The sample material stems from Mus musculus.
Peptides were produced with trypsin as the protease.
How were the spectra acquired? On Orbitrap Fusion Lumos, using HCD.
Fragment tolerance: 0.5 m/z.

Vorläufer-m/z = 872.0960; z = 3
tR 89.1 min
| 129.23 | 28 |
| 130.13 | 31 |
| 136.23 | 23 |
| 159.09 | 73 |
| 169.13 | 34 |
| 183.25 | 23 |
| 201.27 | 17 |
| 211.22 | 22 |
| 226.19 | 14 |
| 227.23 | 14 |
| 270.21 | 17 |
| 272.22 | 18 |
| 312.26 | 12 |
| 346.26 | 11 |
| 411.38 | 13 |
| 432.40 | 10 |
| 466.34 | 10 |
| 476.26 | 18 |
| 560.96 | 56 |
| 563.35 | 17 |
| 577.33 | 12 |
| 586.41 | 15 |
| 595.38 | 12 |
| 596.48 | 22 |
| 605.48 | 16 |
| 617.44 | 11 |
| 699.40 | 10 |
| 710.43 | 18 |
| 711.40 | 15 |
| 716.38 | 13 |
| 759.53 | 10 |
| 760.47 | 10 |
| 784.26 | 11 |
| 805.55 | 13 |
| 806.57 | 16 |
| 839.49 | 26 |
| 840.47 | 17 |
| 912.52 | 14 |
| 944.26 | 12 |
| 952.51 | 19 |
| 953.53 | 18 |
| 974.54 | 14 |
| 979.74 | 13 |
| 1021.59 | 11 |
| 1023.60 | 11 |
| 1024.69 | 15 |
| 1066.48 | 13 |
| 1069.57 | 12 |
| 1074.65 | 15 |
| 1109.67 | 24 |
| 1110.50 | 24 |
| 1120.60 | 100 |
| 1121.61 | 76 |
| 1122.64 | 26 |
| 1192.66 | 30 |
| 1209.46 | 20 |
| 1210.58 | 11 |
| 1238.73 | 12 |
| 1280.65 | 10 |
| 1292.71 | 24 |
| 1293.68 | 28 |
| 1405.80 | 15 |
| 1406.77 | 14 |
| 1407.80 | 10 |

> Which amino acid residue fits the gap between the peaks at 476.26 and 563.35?
It works out to 87.09, which fits serine (S) (residue mass 87.03).

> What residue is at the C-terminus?
Lysine (K)

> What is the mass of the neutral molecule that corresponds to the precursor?
2613.266 Da, calculated as (m/z − 1.00728) × 3.

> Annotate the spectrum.
y4 = 476.26 | y5 = 563.35 | y6 = 710.43 | y7 = 839.49 | y8 = 952.51 | y9 = 1023.60 | y10 = 1120.60 | y10^2 = 560.96 | y12 = 1292.71 | y13 = 1405.80 | b6 = 595.38 | b12 = 1209.46 | b12^2 = 605.48 | y1-NH3 = 130.13 | b6-H2O = 577.33 | y11^2 or b12-H2O^2 = 596.48 | y7+i = 840.47 | y10+i = 1121.61 | b12+i = 1210.58 | y13+i = 1406.77

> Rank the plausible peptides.
GMASFTGSEQNVLTAPAIEFSSLEK - very high

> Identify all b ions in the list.
b6 and b12.

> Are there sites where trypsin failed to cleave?
There are none.